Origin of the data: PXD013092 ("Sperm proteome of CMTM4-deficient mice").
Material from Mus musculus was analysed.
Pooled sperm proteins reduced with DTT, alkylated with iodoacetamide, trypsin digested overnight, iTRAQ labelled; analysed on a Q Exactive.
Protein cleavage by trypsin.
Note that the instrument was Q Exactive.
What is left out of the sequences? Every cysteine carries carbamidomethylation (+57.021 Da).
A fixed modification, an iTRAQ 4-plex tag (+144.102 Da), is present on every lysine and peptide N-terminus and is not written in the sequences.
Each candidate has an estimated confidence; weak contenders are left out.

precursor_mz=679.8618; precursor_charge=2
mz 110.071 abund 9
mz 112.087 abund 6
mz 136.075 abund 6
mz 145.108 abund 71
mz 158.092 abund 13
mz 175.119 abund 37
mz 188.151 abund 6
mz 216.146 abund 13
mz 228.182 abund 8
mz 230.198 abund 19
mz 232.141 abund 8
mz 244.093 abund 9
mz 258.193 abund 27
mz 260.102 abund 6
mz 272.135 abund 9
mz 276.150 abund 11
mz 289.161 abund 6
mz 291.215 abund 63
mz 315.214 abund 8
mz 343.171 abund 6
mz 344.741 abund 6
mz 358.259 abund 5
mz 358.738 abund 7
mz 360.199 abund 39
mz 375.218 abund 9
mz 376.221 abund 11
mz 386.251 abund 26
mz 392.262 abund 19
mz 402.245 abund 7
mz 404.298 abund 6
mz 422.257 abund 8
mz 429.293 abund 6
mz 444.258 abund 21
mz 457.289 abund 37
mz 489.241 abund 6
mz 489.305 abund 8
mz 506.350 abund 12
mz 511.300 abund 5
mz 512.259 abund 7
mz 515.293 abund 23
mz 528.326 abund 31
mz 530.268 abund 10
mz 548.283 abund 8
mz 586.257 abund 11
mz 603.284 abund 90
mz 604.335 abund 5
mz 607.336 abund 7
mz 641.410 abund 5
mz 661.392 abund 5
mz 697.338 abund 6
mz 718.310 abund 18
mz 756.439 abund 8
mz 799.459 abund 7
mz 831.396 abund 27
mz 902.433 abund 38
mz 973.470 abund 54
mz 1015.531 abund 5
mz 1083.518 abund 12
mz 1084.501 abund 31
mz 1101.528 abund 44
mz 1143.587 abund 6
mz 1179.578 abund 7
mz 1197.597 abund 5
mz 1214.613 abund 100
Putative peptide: LQAALDNEAGGR
Est. probability: 90%
Competing matches: nothing close
Mods: only the fixed ones; Molecular formula: C53[13C]3H95N18[15N]O20; Theoretical neutral mass: 1357.7072 Da; Precursor error: +1.4 ppm; Intensity explained: 61%; Cleavages seen: 11 of 11
Assignments:
y1 +R	175.12
y2 +G	232.14
y3 +G	289.16
y4 +A	360.20
y5 +E	489.24
y6 +N	603.28
y7 +D	718.31
y8 +L	831.40
y9 +A	902.43
y10 +A	973.47
y11 +Q	1101.53
b1 +L	258.19
b2 +Q	386.25
b3 +A	457.29
b4 +A	528.33
b5 +L	641.41
b6 +D	756.44
y1-NH3	158.09
y3-NH3	272.14
y4-NH3	343.17
y6-NH3	586.26
y11-H2O	1083.52
y11-NH3	1084.50
b4-NH3	511.30
a1	230.20
a2	358.26
a3	429.29
NE internal	244.09
imm(R-NH3)	112.09
cleaved tag	145.11